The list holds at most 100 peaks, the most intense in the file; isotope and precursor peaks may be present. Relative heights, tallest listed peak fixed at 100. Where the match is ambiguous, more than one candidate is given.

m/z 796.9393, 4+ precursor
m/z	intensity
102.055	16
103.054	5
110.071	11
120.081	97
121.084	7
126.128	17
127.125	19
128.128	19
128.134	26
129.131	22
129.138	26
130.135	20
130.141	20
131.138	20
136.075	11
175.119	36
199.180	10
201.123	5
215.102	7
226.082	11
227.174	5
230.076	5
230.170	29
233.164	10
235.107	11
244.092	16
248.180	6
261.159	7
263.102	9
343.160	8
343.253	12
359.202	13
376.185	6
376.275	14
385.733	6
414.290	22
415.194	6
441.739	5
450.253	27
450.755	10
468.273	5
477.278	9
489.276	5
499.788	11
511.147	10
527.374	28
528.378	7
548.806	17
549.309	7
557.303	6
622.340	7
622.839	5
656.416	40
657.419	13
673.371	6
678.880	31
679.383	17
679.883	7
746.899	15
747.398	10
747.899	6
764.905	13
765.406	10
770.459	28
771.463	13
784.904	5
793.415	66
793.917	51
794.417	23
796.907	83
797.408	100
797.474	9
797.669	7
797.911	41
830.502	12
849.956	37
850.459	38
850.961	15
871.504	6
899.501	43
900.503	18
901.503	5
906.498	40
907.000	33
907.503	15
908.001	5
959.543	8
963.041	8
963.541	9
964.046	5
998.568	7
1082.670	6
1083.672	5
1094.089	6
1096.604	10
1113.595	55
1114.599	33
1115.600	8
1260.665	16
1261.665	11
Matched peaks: 120.081 F immonium; 793.415 y12++; 1113.595 b8+; 793.917 y12++ isotope; 899.501 b6+; 656.416 b4+; 906.498 y14++; 850.459 y13++ isotope; 849.956 y13++; 175.119 y1+; 907.000 y14++ isotope; 1114.599 b8+ isotope; 678.880 y9++; 230.170 tag ion; 770.459 b5+; 527.374 b3+; 128.134 tag reporter; 129.138 tag reporter; 794.417 y12++ 2nd isotope; 129.131 tag reporter; 414.290 b2+; 131.138 tag reporter; 130.135 tag reporter; 130.141 tag reporter; 127.125 tag reporter; 128.128 tag reporter; 900.503 b6+ isotope; 679.383 y9++ isotope; 126.128 tag reporter; 548.806 y7++; 102.055 E immonium; 1260.665 b9+; 244.092 internal-EN; 850.961 y13++ 2nd isotope; 907.503 y14++ 2nd isotope; 359.202 y3+; 764.905 y11++; 657.419 b4+ isotope; 771.463 b5+ isotope; 343.253 b1+; 830.502 y5+; 226.082 internal-EN-H2O; 235.107 internal-DF-CO; 1261.665 b9+ isotope; 110.071 H immonium; 765.406 y11++ isotope; 199.180 internal-IL-CO; 233.164 internal-FI-CO; 1096.604 y7+; 263.102 internal-DF; 963.541 y15++ isotope; 959.543 y6+; 1115.600 b8+ 2nd isotope; 343.160 internal-NEV; 963.041 y15++; 121.084 F immonium isotope; 528.378 b3+ isotope; 622.340 y8++; 679.883 y9++ 2nd isotope; 549.309 y7++ isotope; 215.102 internal-VD; 261.159 internal-FI; 998.568 b7+; 376.185 internal-DFI; 1094.089 y17++; 871.504 a6+; 227.174 internal-IL; 784.904 y12-NH3++; 622.839 y8++ isotope; 901.503 b6+ 2nd isotope; 230.076 internal-GGD; 908.001 y14++ 3rd isotope; 964.046 y15++ 2nd isotope
Candidates, best first:
- [TMT6plex]-LALENEVDFILLGGDLFHENK[TMT6plex]PSR - 0.99
Molecular formula: C139[13C]8H232N34[15N]2O42 | Precursor error: -1.7 ppm | Share of listed intensity explained: 76% | Backbone bonds with an ion: 20 of 23 | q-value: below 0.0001 | Taxon: Mus musculus | Precursor neutral mass: 3183.728 Da

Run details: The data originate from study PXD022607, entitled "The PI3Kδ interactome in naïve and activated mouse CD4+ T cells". The sample material stems from Mus musculus. Recorded for this sample: material: CD4+ T cell blasts; extract: streptavidin affinity purification; mixed: p110δ-AviTag vs control pull-down, unstimulated vs TCR-stimulated. Digestion enzyme: trypsin. The fragmentation method was HCD, and the measurements were made on Q Exactive Plus.